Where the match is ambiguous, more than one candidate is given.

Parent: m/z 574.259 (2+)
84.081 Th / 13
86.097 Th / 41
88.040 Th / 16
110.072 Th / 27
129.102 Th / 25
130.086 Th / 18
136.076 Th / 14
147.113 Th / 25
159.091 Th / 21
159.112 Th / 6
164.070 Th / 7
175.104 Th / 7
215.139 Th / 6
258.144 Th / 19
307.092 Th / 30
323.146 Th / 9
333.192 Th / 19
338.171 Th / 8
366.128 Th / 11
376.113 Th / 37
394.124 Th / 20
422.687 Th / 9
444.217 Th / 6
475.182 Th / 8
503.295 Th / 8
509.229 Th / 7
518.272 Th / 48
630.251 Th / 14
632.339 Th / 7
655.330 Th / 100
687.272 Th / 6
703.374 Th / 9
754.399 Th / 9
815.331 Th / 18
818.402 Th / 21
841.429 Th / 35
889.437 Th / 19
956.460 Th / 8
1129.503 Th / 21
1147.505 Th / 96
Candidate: (fo)-YDSVHGQWK - strong
Calculated mass: 1146.5094 Da | Share of listed intensity explained: 66% | Backbone bonds with an ion: 8 of 8
Peak labels: 84.081 imm K-NH3; 88.040 imm D; 110.072 imm H; 129.102 y1-H2O; 130.086 y1-NH3; 136.076 imm Y; 147.113 y1; 159.091 imm W; 164.070 a1; 307.092 b2; 323.146 int HGQ; 333.192 y2; 366.128 a3; 376.113 b3-H2O; 394.124 b3; 475.182 b4-H2O; 509.229 int HGQW; 518.272 y4; 630.251 b5; 655.330 y5; 687.272 b6; 754.399 y6; 815.331 b7; 841.429 y7; 956.460 y8

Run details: This sample is of Arabidopsis thaliana origin. Experimental condition: strain: Col-0; material: root; treatment: biotin 150 µM, 1 h; extract: streptavidin pull-down of biotinylated proteins. The sample was digested using trypsin. Spectra were acquired on Q Exactive HF. Processing: isotope clusters collapsed and converted to charge 1; other peaks left as measured.